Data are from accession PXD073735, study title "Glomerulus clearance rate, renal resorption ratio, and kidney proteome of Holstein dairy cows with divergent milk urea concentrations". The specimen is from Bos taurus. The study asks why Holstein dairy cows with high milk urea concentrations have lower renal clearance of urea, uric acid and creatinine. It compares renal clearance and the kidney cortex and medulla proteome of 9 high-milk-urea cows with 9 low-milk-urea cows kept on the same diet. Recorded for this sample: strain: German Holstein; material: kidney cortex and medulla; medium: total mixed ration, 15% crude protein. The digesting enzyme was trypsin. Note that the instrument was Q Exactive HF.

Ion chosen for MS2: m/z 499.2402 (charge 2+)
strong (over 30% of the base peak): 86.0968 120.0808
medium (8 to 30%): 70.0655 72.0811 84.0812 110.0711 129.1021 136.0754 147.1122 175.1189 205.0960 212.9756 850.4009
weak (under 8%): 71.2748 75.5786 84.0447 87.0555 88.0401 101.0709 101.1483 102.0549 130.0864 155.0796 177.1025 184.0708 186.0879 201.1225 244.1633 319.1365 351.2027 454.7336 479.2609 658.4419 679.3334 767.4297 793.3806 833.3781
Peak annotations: 84.0447 (E-18 immonium); 84.0812 (K-17 immonium); 87.0555 (N immonium); 101.0709 (Q immonium); 102.0549 (E immonium); 120.0808 (F immonium); 129.1021 (y1-18); 130.0864 (y1-17); 147.1122 (y1); 177.1025 (a2); 186.0879 (int(NA)); 205.0960 (b2); 319.1365 (b3); 351.2027 (y3); 479.2609 (y4); 679.3334 (y6); 793.3806 (y7); 833.3781 (y8-17); 850.4009 (y8)
Likeliest peptide: FGNAEQGFK
ID confidence: near certain
Mods: none | Elemental formula: C45H64N12O14 | Theoretical neutral mass: 996.4665 Da | Error: -0.6 ppm | Backbone bonds with an ion: 6 of 8 | Source protein: Nuclear pore complex protein Nup153 (ranbp2, Q9TSZ8) | Protein positions: 322-330 | Protein's organism: Bos taurus | Order taken from the database: A4-E5, G7-F8